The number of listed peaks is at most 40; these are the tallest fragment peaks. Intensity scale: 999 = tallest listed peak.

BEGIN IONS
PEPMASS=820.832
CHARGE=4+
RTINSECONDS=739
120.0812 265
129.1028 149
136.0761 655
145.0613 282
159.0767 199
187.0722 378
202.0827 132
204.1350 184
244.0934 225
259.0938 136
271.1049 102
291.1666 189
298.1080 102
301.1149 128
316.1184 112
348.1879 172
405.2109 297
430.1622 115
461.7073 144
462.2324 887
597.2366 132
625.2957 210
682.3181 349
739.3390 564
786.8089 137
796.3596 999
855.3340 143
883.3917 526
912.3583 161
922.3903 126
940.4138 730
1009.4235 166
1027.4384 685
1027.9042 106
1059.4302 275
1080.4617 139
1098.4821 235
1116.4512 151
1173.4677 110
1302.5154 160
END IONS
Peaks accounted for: 204.1350 = y2 +GK; 291.1666 = y3 +S; 348.1879 = y4 +G; 405.2109 = y5 +G; 462.2324 = y6 +G; 625.2957 = y7 +Y; 682.3181 = y8 +G; 739.3390 = y9 +G; 796.3596 = y10 +G; 883.3917 = y11 +S; 940.4138 = y12 +G; 1027.4384 = y13 +S; 1098.4821 = y14 +A; 202.0827 = b3 +GGS; 597.2366 = b7; 855.3340 = b11; 912.3583 = b12 +G; 1059.4302 = b13 +F; 1116.4512 = b14 +G; 1173.4677 = b15 +G; 1302.5154 = b16 +E; 129.1028 = y1-H2O; 461.7073 = y12-H2O 2+; 1080.4617 = y14-H2O; 786.8089 = b20-H2O 2+; 145.0613 = int GS; 159.0767 = int AS; 187.0722 = int GE; 244.0934 = int GGE; 259.0938 = int EE; 301.1149 = int GGGE; 120.0812 = Imm-F; 136.0761 = Imm-Y
Best match: GGSGGSH(+57.02)GGGSGFGGESGGSYGGGEEASGSGGGYGGGSGK, possible
Precursor neutral mass: 3279.299 Da

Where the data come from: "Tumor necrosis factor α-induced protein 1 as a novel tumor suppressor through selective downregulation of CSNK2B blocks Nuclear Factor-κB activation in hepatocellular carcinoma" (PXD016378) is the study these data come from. The sample material stems from Homo sapiens. The sample: strain: MHCC97H; material: cells; genotype: overexpression of Myc-tagged TNFAIP1; treatment: anti-Myc co-immunoprecipitation; extract: anti-Myc pull-down, in-gel tryptic digest. Protease for the digest: trypsin. Which instrument and fragmentation? Q Exactive HF-X and HCD.